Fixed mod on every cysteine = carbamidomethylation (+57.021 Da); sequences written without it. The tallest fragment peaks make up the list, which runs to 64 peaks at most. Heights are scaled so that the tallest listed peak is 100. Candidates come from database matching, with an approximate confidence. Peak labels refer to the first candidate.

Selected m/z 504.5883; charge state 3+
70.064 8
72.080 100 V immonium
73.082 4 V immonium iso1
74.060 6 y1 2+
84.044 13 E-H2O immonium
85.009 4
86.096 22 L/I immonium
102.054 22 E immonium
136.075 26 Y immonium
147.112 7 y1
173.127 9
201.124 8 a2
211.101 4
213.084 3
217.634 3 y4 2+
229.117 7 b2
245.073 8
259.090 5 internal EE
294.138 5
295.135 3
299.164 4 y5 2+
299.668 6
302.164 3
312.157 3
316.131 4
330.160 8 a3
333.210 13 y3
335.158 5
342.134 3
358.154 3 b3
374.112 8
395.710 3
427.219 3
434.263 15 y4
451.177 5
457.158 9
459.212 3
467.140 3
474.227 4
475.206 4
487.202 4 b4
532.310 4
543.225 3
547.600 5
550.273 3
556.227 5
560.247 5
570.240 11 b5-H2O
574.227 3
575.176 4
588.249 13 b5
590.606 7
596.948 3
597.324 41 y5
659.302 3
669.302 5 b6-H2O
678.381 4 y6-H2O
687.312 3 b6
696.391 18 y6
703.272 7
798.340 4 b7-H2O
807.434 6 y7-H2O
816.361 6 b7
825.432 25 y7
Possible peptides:
1. IDEETVEVYTSVK | 0.99
Error: +1.9 ppm
Backbone bonds with an ion: 10 of 12
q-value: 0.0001
From protein: Nitrous-oxide reductase (nosZ, I3R9L6)
Protein's organism: Haloferax mediterranei
Measured neutral mass: 1510.743 Da

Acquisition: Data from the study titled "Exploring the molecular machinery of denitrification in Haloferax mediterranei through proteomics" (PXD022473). The sample derives from Haloferax mediterranei ATCC 33500. Sample conditions: strain: R-4 (ATCC 33500); material: membrane fraction (detergent micelles); genotype: wild type; treatment: anaerobic with 50 mM nitrate (denitrifying); time: 6 days anaerobic incubation; medium: 20% salt water with 0.5% yeast extract; extract: Triton X-100 solubilised membrane proteins; method: reversed-phase peptide LC, positive ESI QTOF, Auto MS/MS. Proteolytic enzyme: trypsin. Spectra were acquired by CID fragmentation.